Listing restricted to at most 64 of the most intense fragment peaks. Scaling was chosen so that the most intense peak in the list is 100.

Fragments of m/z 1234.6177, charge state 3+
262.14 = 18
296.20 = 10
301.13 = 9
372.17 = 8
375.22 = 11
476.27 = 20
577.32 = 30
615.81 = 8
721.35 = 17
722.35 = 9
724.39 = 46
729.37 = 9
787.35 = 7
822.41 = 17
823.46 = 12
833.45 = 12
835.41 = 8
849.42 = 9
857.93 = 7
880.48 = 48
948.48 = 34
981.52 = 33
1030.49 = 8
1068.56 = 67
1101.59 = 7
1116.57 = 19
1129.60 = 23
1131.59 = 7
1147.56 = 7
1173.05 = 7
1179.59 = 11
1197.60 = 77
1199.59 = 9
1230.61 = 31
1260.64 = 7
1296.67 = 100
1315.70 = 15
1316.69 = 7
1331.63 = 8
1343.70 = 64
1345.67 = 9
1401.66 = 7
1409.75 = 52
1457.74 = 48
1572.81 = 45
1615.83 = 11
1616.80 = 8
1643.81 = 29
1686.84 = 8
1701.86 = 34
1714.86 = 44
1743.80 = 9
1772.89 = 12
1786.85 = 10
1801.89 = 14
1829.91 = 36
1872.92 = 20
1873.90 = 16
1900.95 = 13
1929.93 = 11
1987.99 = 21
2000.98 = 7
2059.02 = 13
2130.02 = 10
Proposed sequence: ITVFSERDPANINWASAGAEYIVESTGVFTTIDK
Estimated confidence: secure, 99%
PTMs: none
Monoisotopic mass: 3700.8261 Da
Precursor mass error: +1.4 ppm
Explained intensity: 84%
Measured neutral mass: 3700.831 Da
Order not shown by the fragments: I1-R7, P9-A10, D33-K34
Marked peaks:
- y12+, 1296.67
- y11+, 1197.60
- y10+, 1068.56
- b12+, 1343.70
- y13+, 1409.75
- y8+, 880.48
- b13+, 1457.74
- y6+, 724.39
- y14+, 1572.81
- b15+, 1714.86
- y17+, 1829.91
- b8+, 948.48
- y15+, 1701.86
- y9+, 981.52
- b11+, 1230.61
- y5+, 577.32
- b14+, 1643.81
- y19+, 1987.99
- y4+, 476.27
- b17+, 1872.92
- b10+, 1116.57
- y2+, 262.14
- b14++, 822.41
- a12+, 1315.70
- b16+, 1801.89
- y18+, 1900.95
- y20+, 2059.02
- y7+, 823.46
- b7+, 833.45
- y16+, 1772.89
- y3+, 375.22
- b18+, 1929.93
- y11-H2O+, 1179.59
- b20+, 2130.02
- b3-H2O+, 296.20
- b15-NH3++, 849.42
- b13++, 729.37
- internal NW, 301.13
- b11++, 615.81
- internal NWA, 372.17
- b19+, 2000.98
- b15++, 857.93

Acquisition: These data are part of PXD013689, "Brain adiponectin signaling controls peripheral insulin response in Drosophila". Sampled organism(s): Drosophila melanogaster. Sample details: material: whole larvae lysate; extract: anti-Myc immunoprecipitation. Proteins were subjected to digestion with trypsin. Data were collected on Q Exactive.